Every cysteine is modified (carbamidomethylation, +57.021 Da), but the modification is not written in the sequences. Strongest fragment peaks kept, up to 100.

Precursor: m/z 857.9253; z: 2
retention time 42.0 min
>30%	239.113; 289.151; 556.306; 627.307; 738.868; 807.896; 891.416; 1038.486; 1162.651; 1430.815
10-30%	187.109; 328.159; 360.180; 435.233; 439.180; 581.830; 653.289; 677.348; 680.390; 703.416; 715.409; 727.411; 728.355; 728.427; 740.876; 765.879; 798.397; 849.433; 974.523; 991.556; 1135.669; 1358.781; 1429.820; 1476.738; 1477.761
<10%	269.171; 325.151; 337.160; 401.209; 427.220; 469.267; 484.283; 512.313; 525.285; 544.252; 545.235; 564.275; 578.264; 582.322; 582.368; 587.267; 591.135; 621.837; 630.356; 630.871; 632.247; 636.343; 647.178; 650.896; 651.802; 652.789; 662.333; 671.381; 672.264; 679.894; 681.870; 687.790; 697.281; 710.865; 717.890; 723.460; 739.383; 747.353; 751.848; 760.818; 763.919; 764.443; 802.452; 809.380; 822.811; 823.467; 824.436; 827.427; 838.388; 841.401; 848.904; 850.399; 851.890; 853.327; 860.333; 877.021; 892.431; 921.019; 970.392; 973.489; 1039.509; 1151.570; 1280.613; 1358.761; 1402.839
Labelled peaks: b2+ (239.11), y12++ (738.87), y7+ (891.42), y5+ (627.31), y8+ (1038.49), y6+ (728.36), y12+ (1476.74), y13-H2O++ (798.40), b4+ (435.23), y9+ (1151.57), b5+ (564.28), y10+ (1280.61), y3+ (401.21)
Candidates:
* THPVEIFYTPEPER, probability 99%
Modifications: none | Explained intensity: 23% | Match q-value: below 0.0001 | From protein: ATP-dependent RNA helicase DHX15 (DHX15, O43143) | Precursor neutral mass: 1713.836 Da | Order not shown by the fragments: T1-H2, P3-V4, P10-E11, P12-R14

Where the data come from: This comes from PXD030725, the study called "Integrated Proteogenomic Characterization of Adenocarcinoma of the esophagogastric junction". The sample is from Homo sapiens. Proteomic and phosphoproteomic profiling of esophagogastric junction adenocarcinoma tumors and paired normal adjacent tissues from patients. The design supports tumor versus normal adjacent tissue comparisons and comparison of proteomic subtypes among tumors. The sample: material: esophagogastric junction tissue. Protease used: trypsin. Note that the instrument was autoflex.